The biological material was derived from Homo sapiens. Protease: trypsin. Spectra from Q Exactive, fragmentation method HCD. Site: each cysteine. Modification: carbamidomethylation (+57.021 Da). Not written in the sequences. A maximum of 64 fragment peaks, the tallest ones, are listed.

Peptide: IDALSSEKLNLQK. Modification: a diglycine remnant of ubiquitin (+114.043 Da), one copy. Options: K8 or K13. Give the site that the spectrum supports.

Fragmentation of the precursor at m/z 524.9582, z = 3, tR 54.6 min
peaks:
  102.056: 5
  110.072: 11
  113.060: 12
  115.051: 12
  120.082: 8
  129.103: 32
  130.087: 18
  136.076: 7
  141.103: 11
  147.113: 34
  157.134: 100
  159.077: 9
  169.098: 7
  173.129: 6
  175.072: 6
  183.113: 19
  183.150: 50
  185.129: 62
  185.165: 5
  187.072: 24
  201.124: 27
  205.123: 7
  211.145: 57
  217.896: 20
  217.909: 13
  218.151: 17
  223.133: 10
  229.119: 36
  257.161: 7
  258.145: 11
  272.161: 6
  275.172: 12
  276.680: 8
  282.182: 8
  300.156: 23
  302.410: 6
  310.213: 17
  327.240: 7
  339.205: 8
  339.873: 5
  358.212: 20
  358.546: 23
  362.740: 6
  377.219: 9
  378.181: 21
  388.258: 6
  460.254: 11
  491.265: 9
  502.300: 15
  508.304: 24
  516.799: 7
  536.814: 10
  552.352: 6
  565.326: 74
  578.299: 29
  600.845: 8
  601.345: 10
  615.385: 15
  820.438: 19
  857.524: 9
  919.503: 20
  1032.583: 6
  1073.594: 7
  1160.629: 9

The site of modification is K8; the peptide is IDALSSEK[GG]LNLQK. On the basis of y1 at 147.113, y2 at 275.172 and y5 at 615.385, the site that fits is K8, not K13.

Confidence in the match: high, 99%
Interpreted peaks: {"147.11": "y1", "275.17": "y2", "388.26": "y3", "502.30": "y4", "615.39": "y5", "857.52": "y6", "1073.59": "y8", "1160.63": "y9", "229.12": "b2", "300.16": "b3", "129.10": "y1-H2O", "130.09": "y1-NH3", "257.16": "y2-H2O", "258.15": "y2-NH3", "201.12": "a2", "272.16": "a3", "102.06": "imm. E"}